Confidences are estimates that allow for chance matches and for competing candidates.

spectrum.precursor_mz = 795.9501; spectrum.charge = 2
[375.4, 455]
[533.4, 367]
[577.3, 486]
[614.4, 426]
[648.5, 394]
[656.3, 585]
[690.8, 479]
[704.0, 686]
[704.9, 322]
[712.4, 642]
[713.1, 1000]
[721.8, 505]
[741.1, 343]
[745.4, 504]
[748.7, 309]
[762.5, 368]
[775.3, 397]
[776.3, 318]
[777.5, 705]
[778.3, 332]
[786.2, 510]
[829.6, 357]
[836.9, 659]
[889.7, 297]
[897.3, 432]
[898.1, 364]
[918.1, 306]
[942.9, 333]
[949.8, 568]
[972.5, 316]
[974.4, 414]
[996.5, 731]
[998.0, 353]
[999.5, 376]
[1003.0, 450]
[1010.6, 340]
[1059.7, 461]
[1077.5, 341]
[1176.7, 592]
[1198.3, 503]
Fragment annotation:
375.4,y_3
704.0,y_12^2+
745.4,y_6
972.5,y_8
1059.7,y_9
Candidate: AIFSLSNLQELDLK
Est. probability: 0.70

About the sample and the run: Taxon: Homo sapiens. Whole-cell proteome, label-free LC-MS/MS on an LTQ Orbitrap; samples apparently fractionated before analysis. Conditions of this sample: strain: RERF-LC-KJ; material: cells; health: lung adenocarcinoma. Proteolysis: trypsin. Peptides were fragmented with CID and the spectra were recorded on LTQ Orbitrap. Fragment m/z values are accurate only to about 0.5.